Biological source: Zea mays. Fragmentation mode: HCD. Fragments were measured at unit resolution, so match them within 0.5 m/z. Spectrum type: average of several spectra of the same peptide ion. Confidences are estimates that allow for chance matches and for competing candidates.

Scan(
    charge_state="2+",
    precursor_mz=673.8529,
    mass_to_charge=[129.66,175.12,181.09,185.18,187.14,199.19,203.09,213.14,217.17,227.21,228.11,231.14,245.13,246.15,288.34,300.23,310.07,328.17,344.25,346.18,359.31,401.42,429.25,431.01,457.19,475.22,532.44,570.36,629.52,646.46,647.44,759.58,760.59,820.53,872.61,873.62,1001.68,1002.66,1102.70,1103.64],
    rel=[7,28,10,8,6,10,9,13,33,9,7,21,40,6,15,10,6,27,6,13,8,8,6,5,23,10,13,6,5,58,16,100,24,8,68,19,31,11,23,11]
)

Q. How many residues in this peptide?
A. The peptide has 11 residues.

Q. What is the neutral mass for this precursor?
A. 1345.691 Da, found by subtracting 1.00728 from the m/z and multiplying the difference by 2.

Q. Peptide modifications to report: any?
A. No reportable modification.

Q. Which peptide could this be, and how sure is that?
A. DETEILNMILR
Conf.: high

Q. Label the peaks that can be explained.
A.
y1: 175.12
a2: 217.17
b2-H2O: 227.21
b2: 245.13
y2: 288.34
b3-H2O: 328.17
b3: 346.18
y3: 401.42
b4-H2O: 457.19
b4: 475.22
y4: 532.44
b5-H2O: 570.36
y5-NH3: 629.52
y5: 646.46
y5 M+1: 647.44
y6: 759.58
y6 M+1: 760.59
y7: 872.61
y7 M+1: 873.62
y8: 1001.68
y8 M+1: 1002.66
y9: 1102.70
y9 M+1: 1103.64